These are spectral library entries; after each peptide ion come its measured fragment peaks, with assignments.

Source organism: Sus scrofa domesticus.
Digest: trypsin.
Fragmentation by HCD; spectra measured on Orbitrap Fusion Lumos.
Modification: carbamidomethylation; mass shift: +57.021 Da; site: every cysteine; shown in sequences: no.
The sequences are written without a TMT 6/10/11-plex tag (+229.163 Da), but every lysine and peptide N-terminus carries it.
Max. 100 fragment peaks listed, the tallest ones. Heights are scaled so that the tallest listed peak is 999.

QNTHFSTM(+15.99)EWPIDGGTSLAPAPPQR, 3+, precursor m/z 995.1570
110.0712 = 142 <imm H>, 120.0807 = 150 <imm F>, 138.0548 = 76, 158.0922 = 53 <y1-NH3>, 159.0914 = 85 <imm W>, 175.1187 = 298 <y1>,
175.1561 = 51, 176.1595 = 88, 181.5937 = 133, 183.1489 = 102, 188.1593 = 115, 200.1027 = 57,
212.1028 = 49, 226.1184 = 83 <PQ internal>, 230.1131 = 62, 230.1698 = 999 <tag ion>, 230.1766 = 73, 240.0974 = 47,
249.0898 = 58 <TM(+15.99) internal>, 258.1081 = 56, 268.1401 = 55, 269.1240 = 46, 286.1507 = 125 <y2-NH3>, 313.1869 = 43,
315.2592 = 183, 319.6823 = 45, 323.1708 = 57 <PPQ internal>, 326.1707 = 93 <PID internal>, 333.1818 = 54, 340.1977 = 113,
341.1455 = 49, 341.1814 = 71, 341.6953 = 334, 343.2541 = 202, 346.6880 = 46 <b4-H2O(2+)>, 355.6926 = 333 <b4(2+)>,
358.2286 = 92 <b1>, 376.2758 = 88, 383.2035 = 136 <y3-NH3>, 400.2297 = 52 <y3>, 415.2296 = 115, 429.2269 = 177 <b5(2+)>,
437.2504 = 166, 463.7376 = 170 <b6-H2O(2+)>, 471.3129 = 111, 472.2716 = 170 <b2>, 472.7428 = 162 <b6(2+)>, 480.2560 = 393 <y4-NH3>,
497.2826 = 282 <y4>, 501.2536 = 44, 505.2557 = 183, 507.2668 = 64, 514.2616 = 128 <b7-H2O(2+)>, 523.2665 = 47 <b7(2+)>,
529.2930 = 59, 545.3244 = 120 <a3>, 555.3087 = 64 <b3-H2O>, 555.7804 = 72, 572.3616 = 48, 573.3196 = 388 <b3>,
575.2878 = 94, 587.7786 = 55 <b8-H2O(2+)>, 587.8490 = 105, 600.3551 = 73, 601.3493 = 76, 601.8464 = 120,
635.3233 = 57, 651.3769 = 73, 651.8781 = 83, 665.3726 = 354 <y6>, 682.3828 = 176 <a4>, 707.3955 = 61,
710.3781 = 429 <b4>, 715.3818 = 238, 736.3712 = 95, 736.4100 = 76 <y7>, 737.3751 = 130, 742.9129 = 54,
751.4261 = 43, 765.4335 = 64, 806.4394 = 51, 806.9421 = 117, 815.4549 = 50, 829.4498 = 105 <a5>,
857.4464 = 133 <b5>, 865.4148 = 55, 866.4142 = 84, 870.9695 = 77, 936.5242 = 60 <y9>, 944.4794 = 83 <b6>,
1037.5737 = 45 <y10>, 1044.5585 = 69, 1064.5103 = 77, 1065.5120 = 116, 1151.6146 = 288 <y12>, 1177.5944 = 44,
1178.5952 = 80, 1266.6407 = 117 <y13>, 1476.7759 = 137 <y15>, 1506.7468 = 52
Est. probability: 99%

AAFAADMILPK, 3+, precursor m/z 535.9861
110.0711 = 26, 120.0806 = 51 <imm F>, 136.0755 = 21, 175.1186 = 14, 176.1593 = 11, 181.5952 = 14,
187.0709 = 17 <AD internal>, 217.1364 = 12, 230.1697 = 171 <tag ion>, 237.1675 = 97 <y2(2+)>, 258.1078 = 10 <AAD internal>, 273.2119 = 18 <a1>,
281.0508 = 19, 299.0612 = 41, 301.2068 = 51 <b1>, 329.2382 = 11, 331.1966 = 10, 344.2495 = 11 <a2>,
372.2442 = 84 <b2>, 375.2721 = 12, 376.2754 = 275 <y1>, 415.0363 = 14, 433.2969 = 21, 472.3250 = 33,
473.3282 = 676 <y2>, 490.3185 = 42, 505.3180 = 12, 507.2189 = 18, 519.3124 = 148 <b3>, 562.3546 = 14 <a4>,
586.4121 = 83 <y3>, 589.3471 = 11, 590.3496 = 181 <b4>, 620.3032 = 12, 637.3865 = 17, 661.3866 = 79 <b5>,
678.4139 = 10, 699.4963 = 13 <y4>, 704.4283 = 19, 775.4108 = 46, 776.4128 = 999 <b6>, 801.4443 = 13,
879.4579 = 41 <a7>, 907.4528 = 204 <b7>, 1020.5373 = 22 <b8>
Est. probability: 99%

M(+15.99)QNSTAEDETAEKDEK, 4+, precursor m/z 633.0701
145.0970 = 27, 153.0656 = 50, 171.0762 = 29, 173.0918 = 53, 173.1493 = 62, 175.1560 = 57,
176.1594 = 94, 176.1657 = 25, 186.1526 = 28, 188.1594 = 80, 201.0867 = 43, 217.0817 = 28,
227.0660 = 33, 230.1700 = 999 <tag ion>, 230.1766 = 55, 245.0766 = 48, 248.1805 = 29, 269.6446 = 28,
279.1334 = 38, 287.1916 = 61, 287.6465 = 82, 301.6440 = 53, 303.2229 = 126, 310.1573 = 58,
313.2073 = 50, 313.2437 = 36, 316.1139 = 25 <AED internal>, 331.2181 = 218, 336.1548 = 29, 344.6682 = 79,
353.6736 = 29, 376.2762 = 399 <y1>, 377.2061 = 93 <b1>, 386.1871 = 36, 390.2556 = 55, 394.2326 = 37,
395.1924 = 29, 400.2400 = 37, 418.2506 = 229, 441.2665 = 50 <b2-CH4SO>, 487.3087 = 68 <y2-H2O>, 489.3061 = 107 <y4(2+)>,
503.3401 = 102, 504.3356 = 173, 505.2651 = 83 <b2>, 505.3192 = 142 <y2>, 513.3239 = 29, 527.3149 = 31,
531.3350 = 185, 544.8217 = 30 <y5-H2O(2+)>, 553.8272 = 143 <y5(2+)>, 555.3099 = 104 <b3-CH4SO>, 589.3463 = 168 <y6(2+)>, 605.3832 = 371,
610.8677 = 179, 614.3473 = 29, 619.3083 = 189 <b3>, 620.3468 = 88 <y3>, 623.8754 = 224, 624.3306 = 25,
639.8701 = 177 <y7(2+)>, 642.3422 = 43 <b4-CH4SO>, 660.3780 = 381, 688.3300 = 44 <b4-H2O>, 695.3867 = 46 <y8-H2O(2+)>, 704.3918 = 89 <y8(2+)>,
706.3404 = 53 <b4>, 715.3950 = 32, 716.4150 = 34, 717.4010 = 28, 725.3793 = 36, 733.4305 = 36,
734.4260 = 238, 743.3908 = 42 <b5-CH4SO>, 761.4254 = 143, 761.9052 = 106 <y9(2+)>, 778.4529 = 35, 789.3778 = 62 <b5-H2O>,
807.3882 = 58 <b5>, 814.4268 = 35 <b6-CH4SO>, 817.4213 = 33 <y10-H2O(2+)>, 826.4265 = 58 <y10(2+)>, 847.5101 = 111, 861.4896 = 40,
861.9451 = 39 <y11(2+)>, 871.4733 = 31, 878.4255 = 28 <b6>, 889.4846 = 119, 903.4634 = 26 <y12-H2O(2+)>, 907.4954 = 119,
934.5422 = 249, 1035.5900 = 185, 1062.6042 = 32, 1063.6022 = 38, 1088.6184 = 43, 1089.6110 = 99 <y5-NH3>,
1092.6182 = 43, 1106.6290 = 492, 1107.6273 = 749, 1110.6348 = 310
Est. probability: 99%